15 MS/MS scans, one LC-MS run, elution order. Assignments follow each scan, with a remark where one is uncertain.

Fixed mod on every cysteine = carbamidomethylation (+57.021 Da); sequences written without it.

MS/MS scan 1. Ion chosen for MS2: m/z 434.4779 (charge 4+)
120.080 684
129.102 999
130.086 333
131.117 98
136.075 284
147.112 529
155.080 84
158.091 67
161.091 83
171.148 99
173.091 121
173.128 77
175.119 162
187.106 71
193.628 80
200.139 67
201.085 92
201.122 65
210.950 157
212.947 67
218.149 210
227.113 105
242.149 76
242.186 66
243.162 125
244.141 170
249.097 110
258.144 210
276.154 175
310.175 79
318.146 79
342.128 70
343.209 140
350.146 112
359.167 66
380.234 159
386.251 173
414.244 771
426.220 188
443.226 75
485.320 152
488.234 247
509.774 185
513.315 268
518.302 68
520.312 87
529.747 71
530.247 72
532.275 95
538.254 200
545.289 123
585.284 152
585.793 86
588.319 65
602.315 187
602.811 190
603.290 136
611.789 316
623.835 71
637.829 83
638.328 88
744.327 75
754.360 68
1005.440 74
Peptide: SRVAVFSRDANAQN(+0.98)AK
Match confidence: 70%
Close rivals: SRVAVFSRDANAQ(+0.98)NAK 25%
Too few site-determining ions to place the modification firmly.
Measured neutral mass: 1733.882 Da
What each peak is (top candidate):
120.080	imm(F)
129.102	y1-18
130.086	y1-17
147.112	y1
200.139	y2-18
201.122	y2-17
218.149	y2
227.113	b2-17
244.141	b2
343.209	b3
359.167	int SRD
386.251	a4
414.244	b4
443.226	y4-18
485.320	a5
509.774	b9^2
513.315	b5
529.747	y10-17^2
530.247	y10-17^2+i
532.275	y5
538.254	y10^2
545.289	b10^2
602.315	b11^2
602.811	b11^2+i
603.290	y11-17^2
611.789	y11^2
637.829	b12^2
638.328	b12^2+i

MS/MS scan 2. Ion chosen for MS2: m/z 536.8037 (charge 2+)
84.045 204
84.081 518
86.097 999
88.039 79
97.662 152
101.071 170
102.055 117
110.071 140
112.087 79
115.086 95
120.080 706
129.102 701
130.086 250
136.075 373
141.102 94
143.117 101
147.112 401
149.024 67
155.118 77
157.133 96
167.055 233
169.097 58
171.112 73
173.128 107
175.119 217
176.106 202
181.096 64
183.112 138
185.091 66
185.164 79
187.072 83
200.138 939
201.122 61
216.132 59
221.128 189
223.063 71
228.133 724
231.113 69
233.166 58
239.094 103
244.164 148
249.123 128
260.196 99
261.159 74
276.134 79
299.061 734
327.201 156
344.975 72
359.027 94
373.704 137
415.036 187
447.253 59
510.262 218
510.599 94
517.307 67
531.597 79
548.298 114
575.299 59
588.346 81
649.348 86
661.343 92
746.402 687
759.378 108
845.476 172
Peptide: NIVPTTTGAAK
Match confidence: 99%
Calculated mass: 1071.5924 Da; Precursor mass error: +0.4 ppm; Intensity explained: 47%; Measured neutral mass: 1071.593 Da; Order taken from the database: N1-I2, T7-A10
What each peak is:
84.081	imm(K-17)
86.097	imm(L/I)
129.102	y1-18
130.086	y1-17
147.112	y1
200.138	a2
201.122	y2-17
228.133	b2
327.201	b3
373.704	y8^2
447.253	y5
548.298	y6
649.348	y7
746.402	y8
845.476	y9

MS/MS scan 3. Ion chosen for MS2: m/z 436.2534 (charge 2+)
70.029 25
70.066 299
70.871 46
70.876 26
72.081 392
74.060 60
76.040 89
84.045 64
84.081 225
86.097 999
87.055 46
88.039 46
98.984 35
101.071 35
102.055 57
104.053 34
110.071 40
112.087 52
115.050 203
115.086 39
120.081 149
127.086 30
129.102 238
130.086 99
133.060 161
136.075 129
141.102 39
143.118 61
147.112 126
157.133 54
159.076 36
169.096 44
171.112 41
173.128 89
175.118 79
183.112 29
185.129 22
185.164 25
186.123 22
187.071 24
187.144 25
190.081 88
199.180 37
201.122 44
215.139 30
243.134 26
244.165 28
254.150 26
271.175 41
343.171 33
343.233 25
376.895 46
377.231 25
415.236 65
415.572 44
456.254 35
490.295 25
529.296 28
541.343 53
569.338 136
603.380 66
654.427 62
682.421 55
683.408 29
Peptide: ADRLLIGGG
Match confidence: 90%
Calculated mass: 870.4923 Da; Precursor mass error: -0.1 ppm; Intensity explained: 39%; Measured neutral mass: 870.492 Da; Order taken from the database: A1-D2
What each peak is:
76.040	y1
86.097	imm(L/I)
88.039	imm(D)
112.087	imm(R-17)
115.050	y2-18
133.060	y2
159.076	a2
187.071	b2
190.081	y3
343.171	b3
456.254	b4
541.343	a5
569.338	b5
654.427	a6
682.421	b6

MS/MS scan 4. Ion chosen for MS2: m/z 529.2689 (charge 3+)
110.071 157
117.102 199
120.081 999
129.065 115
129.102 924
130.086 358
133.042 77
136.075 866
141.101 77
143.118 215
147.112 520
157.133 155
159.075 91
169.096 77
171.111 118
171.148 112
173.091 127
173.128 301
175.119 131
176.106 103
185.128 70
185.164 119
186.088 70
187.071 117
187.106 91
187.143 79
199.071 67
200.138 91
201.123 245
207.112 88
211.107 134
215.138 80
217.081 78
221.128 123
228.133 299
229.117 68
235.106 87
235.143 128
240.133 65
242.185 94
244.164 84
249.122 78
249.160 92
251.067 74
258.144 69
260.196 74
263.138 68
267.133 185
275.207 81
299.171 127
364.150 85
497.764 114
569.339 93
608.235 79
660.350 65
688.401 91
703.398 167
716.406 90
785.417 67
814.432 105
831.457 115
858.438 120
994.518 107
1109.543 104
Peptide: VQFTDYQDAELKK isolated at M+1
Match confidence: 99%
Calculated mass: 1583.7831 Da; Intensity explained: 49%; Measured neutral mass: 1584.785 Da (M+1 peak); Order taken from the database: V1-Q2, F3-T4, D8-L11
What each peak is:
120.081	imm(F)
129.102	y1-18
130.086	y1-17
136.075	imm(Y)
147.112	y1
200.138	a2
211.107	b2-17
228.133	b2
275.207	y2
364.150	int FTD
497.764	y8^2
703.398	y6
814.432	y7-17
831.457	y7
994.518	y8
1109.543	y9

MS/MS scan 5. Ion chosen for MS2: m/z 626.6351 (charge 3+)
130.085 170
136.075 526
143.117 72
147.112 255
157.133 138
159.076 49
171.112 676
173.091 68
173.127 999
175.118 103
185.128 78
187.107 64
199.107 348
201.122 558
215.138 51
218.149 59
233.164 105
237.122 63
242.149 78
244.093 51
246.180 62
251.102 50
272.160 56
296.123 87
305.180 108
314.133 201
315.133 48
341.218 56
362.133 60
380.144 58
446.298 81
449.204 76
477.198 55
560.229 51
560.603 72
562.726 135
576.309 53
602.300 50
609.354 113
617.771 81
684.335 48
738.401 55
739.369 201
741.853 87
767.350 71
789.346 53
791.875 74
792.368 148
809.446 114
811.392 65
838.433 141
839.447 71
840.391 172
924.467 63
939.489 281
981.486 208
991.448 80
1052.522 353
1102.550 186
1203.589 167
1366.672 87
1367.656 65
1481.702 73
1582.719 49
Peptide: PTPTDYTYTVYRDGTK
Match confidence: 99%
Calculated mass: 1876.8843 Da; Precursor mass error: -0.4 ppm; Intensity explained: 64%; Measured neutral mass: 1876.883 Da; Order taken from the database: P1-T2, R12-D13, G14-T15
What each peak is:
130.085	y1-17
136.075	imm(Y)
147.112	y1
159.076	int GT
171.112	a2
173.127	int TV-28
199.107	b2
201.122	int TV
296.123	int PTD-18
305.180	y3
314.133	int PTD
362.133	int TDY-18
380.144	int TDY
477.198	int PTDY
560.603	y14^3
576.309	y5
602.300	y10^2
739.369	y6
791.875	y13^2
838.433	y7
840.391	y14^2
939.489	y8
1102.550	y9
1203.589	y10
1366.672	y11
1481.702	y12
1582.719	y13

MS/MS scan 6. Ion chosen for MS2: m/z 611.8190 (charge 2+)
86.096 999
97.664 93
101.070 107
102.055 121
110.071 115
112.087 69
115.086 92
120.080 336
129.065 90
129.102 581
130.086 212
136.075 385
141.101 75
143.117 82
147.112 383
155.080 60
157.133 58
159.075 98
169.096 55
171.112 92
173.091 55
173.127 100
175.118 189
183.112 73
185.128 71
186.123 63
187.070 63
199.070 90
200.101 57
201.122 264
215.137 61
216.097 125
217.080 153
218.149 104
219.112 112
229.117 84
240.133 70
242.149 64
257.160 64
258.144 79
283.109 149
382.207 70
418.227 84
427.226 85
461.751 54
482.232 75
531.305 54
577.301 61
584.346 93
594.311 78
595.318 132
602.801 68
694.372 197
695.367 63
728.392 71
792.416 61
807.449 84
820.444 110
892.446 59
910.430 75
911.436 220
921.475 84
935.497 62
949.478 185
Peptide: TN(+0.98)AQIYLAEAK
Match confidence: 80%
Close rivals: TNAQ(+0.98)IYLAEAK 15%
Too few site-determining ions to place the modification firmly.
Measured neutral mass: 1221.623 Da
What each peak is (top candidate):
86.096	imm(L/I)
101.070	imm(Q)
102.055	imm(E)
129.102	y1-18
130.086	y1-17
136.075	imm(Y)
147.112	y1
199.070	b2-18
201.122	y2-17
217.080	b2
218.149	y2
418.227	y4
531.305	y5
694.372	y6
807.449	y7

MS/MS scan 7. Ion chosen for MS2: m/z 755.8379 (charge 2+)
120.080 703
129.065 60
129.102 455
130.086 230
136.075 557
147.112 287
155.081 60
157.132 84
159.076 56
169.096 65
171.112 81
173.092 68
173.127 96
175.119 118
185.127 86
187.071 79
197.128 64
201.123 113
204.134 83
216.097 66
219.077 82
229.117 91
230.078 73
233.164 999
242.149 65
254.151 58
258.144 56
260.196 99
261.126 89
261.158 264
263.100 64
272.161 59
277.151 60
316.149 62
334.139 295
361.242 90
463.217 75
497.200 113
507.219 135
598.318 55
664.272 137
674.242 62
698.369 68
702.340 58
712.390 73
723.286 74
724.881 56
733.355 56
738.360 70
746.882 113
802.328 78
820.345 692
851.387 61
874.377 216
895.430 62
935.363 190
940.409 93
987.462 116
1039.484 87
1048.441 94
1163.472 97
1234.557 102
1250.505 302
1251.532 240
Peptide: FISN(+0.98)IDPTDCAEK
Match confidence: 99%
Calculated mass: 1509.6657 Da; Precursor mass error: -3.0 ppm; Intensity explained: 54%; Measured neutral mass: 1509.661 Da; Order taken from the database: F1-I2, T8-D9, C10-E12
What each peak is:
120.080	imm(F)
129.102	y1-18
130.086	y1-17
147.112	y1
173.127	int IS-28
201.123	int IS
229.117	int N(+0.98)I
233.164	a2
258.144	y2-18
261.158	b2
316.149	int ISN(+0.98)
463.217	b4
507.219	y4
674.242	int PTDCAE
723.286	y6
802.328	y7-18
820.345	y7
935.363	y8
1048.441	y9
1163.472	y10
1250.505	y11

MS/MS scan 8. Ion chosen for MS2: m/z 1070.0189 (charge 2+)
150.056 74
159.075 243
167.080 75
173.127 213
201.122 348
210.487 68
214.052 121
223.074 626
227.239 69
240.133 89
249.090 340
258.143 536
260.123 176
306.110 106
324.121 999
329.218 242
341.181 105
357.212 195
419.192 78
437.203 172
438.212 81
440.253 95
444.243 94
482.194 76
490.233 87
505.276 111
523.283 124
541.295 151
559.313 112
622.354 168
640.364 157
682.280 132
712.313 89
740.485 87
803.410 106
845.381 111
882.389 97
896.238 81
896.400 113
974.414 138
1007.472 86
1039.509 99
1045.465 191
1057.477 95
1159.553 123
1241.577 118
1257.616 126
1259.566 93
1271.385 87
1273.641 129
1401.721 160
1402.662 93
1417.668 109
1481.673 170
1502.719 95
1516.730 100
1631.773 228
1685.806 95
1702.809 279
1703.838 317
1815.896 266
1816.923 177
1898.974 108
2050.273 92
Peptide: SLGVTTVYVTHDQTEALTM(+15.99)G
Match confidence: 99%
Calculated mass: 2138.0202 Da; Precursor mass error: +1.4 ppm; Intensity explained: 64%; Measured neutral mass: 2138.023 Da; Order taken from the database: S1-L2, Y8-D12, M19-G20
What each peak is:
159.075	y2-64
173.127	a2
201.122	b2
223.074	y2
240.133	b3-18
249.090	int TM(+15.99)
258.143	b3
260.123	y3-64
306.110	y3-18
324.121	y3
329.218	a4
357.212	b4
419.192	y4-18
437.203	y4
440.253	b5-18
444.243	y5-64
482.194	int THDQ
490.233	y5-18
541.295	b6-18
559.313	b6
640.364	b7-18
803.410	b8-18
1273.641	b12
1401.721	b13
1481.673	y13
1502.719	b14
1631.773	b15
1685.806	b16-17
1702.809	b16
1815.896	b17
1898.974	b18-18

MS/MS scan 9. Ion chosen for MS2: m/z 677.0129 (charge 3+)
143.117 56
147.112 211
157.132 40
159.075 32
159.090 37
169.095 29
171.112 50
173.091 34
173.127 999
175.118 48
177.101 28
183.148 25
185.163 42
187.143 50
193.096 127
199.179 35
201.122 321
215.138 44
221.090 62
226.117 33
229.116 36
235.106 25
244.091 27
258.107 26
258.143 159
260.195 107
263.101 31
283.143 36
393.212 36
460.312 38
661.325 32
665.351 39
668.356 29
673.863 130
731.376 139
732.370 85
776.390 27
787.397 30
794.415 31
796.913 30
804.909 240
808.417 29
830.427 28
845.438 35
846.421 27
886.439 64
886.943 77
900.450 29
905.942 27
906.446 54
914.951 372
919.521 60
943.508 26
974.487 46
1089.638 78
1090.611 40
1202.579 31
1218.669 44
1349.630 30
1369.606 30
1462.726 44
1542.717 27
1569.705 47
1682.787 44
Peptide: SLGYFDQEGISRSESLLK
Match confidence: 99%
Calculated mass: 2028.0164 Da; Precursor mass error: +0.2 ppm; Intensity explained: 73%; Measured neutral mass: 2028.017 Da; Order taken from the database: S1-L2, E8-I10, S11-E14
What each peak is:
143.117	int LG-28
147.112	y1
171.112	int LG
173.127	a2
187.143	y3^2
193.096	int GY-28
201.122	b2
221.090	int GY
235.106	int FD-28
244.091	int DQ
258.107	int QE
258.143	b3
260.195	y2
263.101	int FD
460.312	y4
665.351	y12-17^2
673.863	y12^2
731.376	y13^2
804.909	y14^2
886.439	y15^2
886.943	y15^2+i
905.942	y16-18^2
906.446	y16-17^2
914.951	y16^2
919.521	y8
1218.669	y11
1569.705	b14

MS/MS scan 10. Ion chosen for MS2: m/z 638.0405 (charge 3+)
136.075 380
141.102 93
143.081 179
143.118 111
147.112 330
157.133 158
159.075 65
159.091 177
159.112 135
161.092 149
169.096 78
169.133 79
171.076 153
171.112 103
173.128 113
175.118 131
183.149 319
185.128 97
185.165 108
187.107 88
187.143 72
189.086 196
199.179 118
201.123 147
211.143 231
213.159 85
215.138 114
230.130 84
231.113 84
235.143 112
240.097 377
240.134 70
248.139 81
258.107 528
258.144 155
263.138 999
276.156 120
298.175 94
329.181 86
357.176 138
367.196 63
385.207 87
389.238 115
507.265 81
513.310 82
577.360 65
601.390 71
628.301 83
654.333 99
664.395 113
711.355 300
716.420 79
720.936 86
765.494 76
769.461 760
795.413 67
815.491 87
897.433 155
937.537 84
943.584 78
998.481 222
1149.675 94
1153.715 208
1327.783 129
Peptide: STSVPLSSPLKVDLVLEK
Match confidence: 99%
Calculated mass: 1911.0928 Da; Precursor mass error: +3.6 ppm; Intensity explained: 37%; Measured neutral mass: 1911.100 Da; Order taken from the database: S1-T2, S3-V4, P9-L10, L14-V15
What each peak is:
147.112	y1
161.092	a2
171.076	b2-18
189.086	b2
258.107	b3-18
258.144	y2-18
276.156	y2
298.175	int PLS
357.176	b4-18
385.207	int TSVP
389.238	y3
577.360	y10^2
601.390	y5
664.395	y12^2
716.420	y6
720.936	y13^2
769.461	y14^2
815.491	y7
943.584	y8
1153.715	y10
1327.783	y12

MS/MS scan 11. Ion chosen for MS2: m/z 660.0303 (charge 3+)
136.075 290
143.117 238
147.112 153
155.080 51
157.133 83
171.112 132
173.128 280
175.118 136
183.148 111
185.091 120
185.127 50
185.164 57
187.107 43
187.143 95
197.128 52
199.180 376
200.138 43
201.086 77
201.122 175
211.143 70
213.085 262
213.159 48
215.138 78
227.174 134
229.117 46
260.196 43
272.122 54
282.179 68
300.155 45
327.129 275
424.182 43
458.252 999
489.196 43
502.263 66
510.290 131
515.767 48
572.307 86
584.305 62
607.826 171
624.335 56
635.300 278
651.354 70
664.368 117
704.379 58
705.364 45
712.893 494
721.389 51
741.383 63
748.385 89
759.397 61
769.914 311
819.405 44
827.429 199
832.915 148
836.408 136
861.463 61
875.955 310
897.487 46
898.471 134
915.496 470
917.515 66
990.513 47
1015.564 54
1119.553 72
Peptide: LLPN(+0.98)NPLALDPLGTSRER isolated at M+1
Match confidence: 85%
Close rivals: something else 15%
Calculated mass: 1976.0691 Da; Intensity explained: 69%; Measured neutral mass: 1977.069 Da (M+1 peak); Order taken from the database: P11-L12, G13-E17
What each peak is:
143.117	int LG-28
157.133	int LA-28
171.112	int LG
175.118	y1
183.148	int LP-28
185.091	int PN(+0.98)-28
185.127	int LA
199.180	a2
201.122	int LD-28
211.143	int LP
213.085	int PN(+0.98)
227.174	b2
229.117	int LD
282.179	int PLA
300.155	int ALD
327.129	int PN(+0.98)N
424.182	int PN(+0.98)NP
458.252	y8^2
510.290	int PLALD
515.767	y9^2
572.307	y10^2
584.305	y16^3
607.826	y11^2
664.368	y12^2
704.379	y13-17^2
705.364	y6
712.893	y13^2
769.914	y14^2
827.429	y15^2
875.955	y16^2
897.487	y8-18
898.471	y8-17
915.496	y8

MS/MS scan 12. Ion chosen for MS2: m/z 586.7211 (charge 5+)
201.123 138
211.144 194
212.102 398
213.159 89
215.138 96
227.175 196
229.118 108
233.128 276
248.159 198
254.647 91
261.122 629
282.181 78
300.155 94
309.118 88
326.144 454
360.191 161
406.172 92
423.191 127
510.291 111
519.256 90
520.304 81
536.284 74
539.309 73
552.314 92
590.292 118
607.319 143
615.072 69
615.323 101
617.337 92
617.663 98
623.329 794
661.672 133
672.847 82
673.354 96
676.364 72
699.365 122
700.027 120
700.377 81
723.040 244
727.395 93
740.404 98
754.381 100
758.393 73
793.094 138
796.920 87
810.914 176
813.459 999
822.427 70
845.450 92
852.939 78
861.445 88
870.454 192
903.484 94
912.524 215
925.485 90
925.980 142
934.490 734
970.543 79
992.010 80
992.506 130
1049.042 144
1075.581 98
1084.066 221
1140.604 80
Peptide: LLPNNPLALDPLGTSRERFYHYLTK isolated at M+1
Match confidence: 90%
Calculated mass: 2927.5658 Da; Intensity explained: 41%; Measured neutral mass: 2928.569 Da (M+1 peak); Order taken from the database: P3-N5, P11-L23, T24-K25
What each peak is:
227.175	b2
248.159	y2
282.181	int PLA
300.155	int ALD
326.144	int PNN
510.291	int PLALD
536.284	int PNNPL
552.314	b5
607.319	int PNNPLA
623.329	y15^3
661.672	y16^3
699.365	y17^3
723.040	y18^3
793.094	y20^3
925.485	y15-18^2
925.980	y15-17^2
934.490	y15^2
970.543	b18-18^2
992.010	y16^2
992.506	y16^2+i
1084.066	y18^2
1140.604	y19^2

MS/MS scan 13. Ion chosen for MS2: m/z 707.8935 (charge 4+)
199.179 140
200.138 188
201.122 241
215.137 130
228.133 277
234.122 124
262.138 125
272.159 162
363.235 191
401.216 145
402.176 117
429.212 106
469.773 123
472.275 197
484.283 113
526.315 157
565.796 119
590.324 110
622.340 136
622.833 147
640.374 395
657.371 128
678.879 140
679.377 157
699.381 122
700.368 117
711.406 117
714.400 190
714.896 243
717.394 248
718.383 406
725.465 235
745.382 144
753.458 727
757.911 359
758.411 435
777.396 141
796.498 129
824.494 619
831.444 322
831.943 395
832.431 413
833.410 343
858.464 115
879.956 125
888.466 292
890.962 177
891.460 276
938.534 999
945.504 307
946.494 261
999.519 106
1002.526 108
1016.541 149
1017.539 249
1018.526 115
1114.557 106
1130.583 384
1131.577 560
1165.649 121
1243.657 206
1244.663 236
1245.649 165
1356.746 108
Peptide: unassigned
Measured neutral mass: 2827.545 Da

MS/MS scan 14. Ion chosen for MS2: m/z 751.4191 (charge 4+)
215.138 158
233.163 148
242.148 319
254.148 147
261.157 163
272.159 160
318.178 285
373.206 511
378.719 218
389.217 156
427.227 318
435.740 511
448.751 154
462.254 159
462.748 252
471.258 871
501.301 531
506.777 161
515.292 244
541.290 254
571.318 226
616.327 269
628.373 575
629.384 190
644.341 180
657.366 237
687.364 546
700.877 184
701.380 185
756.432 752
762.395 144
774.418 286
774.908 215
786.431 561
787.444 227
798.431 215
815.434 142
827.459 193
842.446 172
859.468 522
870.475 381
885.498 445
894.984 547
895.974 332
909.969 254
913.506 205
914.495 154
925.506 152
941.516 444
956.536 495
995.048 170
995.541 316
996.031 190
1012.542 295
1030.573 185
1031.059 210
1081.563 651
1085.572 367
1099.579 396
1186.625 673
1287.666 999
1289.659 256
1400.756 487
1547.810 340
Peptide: VTRSALQNAASIAGLFLTTEAVVADKPEK isolated at M+2
Match confidence: 99%
Calculated mass: 2999.6291 Da; Intensity explained: 81%; Measured neutral mass: 3001.647 Da (M+2 peak); Order taken from the database: V1-A5, G14-L15, P27-K29
What each peak is:
215.138	int LT
233.163	int LF-28
242.148	y4-18^2
254.148	int SAL-18
261.157	int LF
272.159	int SAL
318.178	int GLF
373.206	y3
378.719	b7^2
389.217	int AGLF
427.227	b4-17
435.740	b8^2
462.254	b9-18^2
462.748	b9-17^2
471.258	b9^2
501.301	y4
506.777	b10^2
515.292	b5
541.290	b11-18^2
616.327	y5
628.373	b6
644.341	y12^2
687.364	y6
700.877	y13^2
701.380	y13^2+i
756.432	b7
774.418	y14^2
786.431	y7
859.468	y16^2
870.475	b8
885.498	y8
894.984	y17^2
941.516	b9
956.536	y9
995.048	y19^2
995.541	y19^2+i
1012.542	b10
1030.573	y20^2
1081.563	b11-18
1085.572	y10
1099.579	b11
1186.625	y11
1287.666	y12
1400.756	y13
1547.810	y14

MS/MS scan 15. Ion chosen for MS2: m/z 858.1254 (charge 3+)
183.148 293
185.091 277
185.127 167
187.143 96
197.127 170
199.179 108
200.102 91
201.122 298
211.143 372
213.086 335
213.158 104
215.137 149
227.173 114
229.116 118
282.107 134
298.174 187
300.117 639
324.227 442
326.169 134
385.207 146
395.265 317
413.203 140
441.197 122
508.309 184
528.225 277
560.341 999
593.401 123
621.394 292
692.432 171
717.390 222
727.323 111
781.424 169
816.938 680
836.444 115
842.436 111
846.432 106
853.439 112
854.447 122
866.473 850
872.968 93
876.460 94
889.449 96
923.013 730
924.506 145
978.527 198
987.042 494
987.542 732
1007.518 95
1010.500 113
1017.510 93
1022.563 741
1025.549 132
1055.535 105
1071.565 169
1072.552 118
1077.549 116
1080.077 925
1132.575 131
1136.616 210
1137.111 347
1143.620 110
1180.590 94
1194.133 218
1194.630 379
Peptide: SPDLDAQLVAQGIAEQLASRVSFR isolated at M+1
Match confidence: 90%
Calculated mass: 2570.3453 Da; Intensity explained: 63%; Measured neutral mass: 2571.354 Da (M+1 peak); Order taken from the database: S1-P2, G12-R24
What each peak is:
185.091	b2
185.127	int IA
200.102	int AQ
201.122	int DL-28
213.086	int PD
213.158	int LV
229.116	int DL
282.107	b3-18
300.117	b3
326.169	int PDL
385.207	a4
413.203	b4
441.197	int PDLD
528.225	b5
717.390	y13^2
727.323	b7
781.424	y14^2
816.938	y15^2
866.473	y16^2
923.013	y17^2
978.527	y18-17^2
987.042	y18^2
987.542	y18^2+i
1010.500	b10
1022.563	y19^2
1071.565	y20-17^2
1080.077	y20^2
1136.616	y21^2
1137.111	y21^2+i
1194.133	y22^2
1194.630	y22^2+i

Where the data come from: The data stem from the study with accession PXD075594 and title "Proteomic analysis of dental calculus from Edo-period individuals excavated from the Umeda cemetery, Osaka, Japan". Calculus (<10 mg) decalcified with EDTA (Tryps-IN protocol); EDTA supernatant and washed pellet fractions digested with trypsin and Lys-C, C18 StageTip cleanup; LC-MS/MS on Orbitrap Q Exactive Plus. Sample details: organism: Homo sapiens; material: dental calculus (archaeological). Peptides were generated by digestion with trypsin. Fragment spectra were generated by HCD and measured on Q Exactive Plus.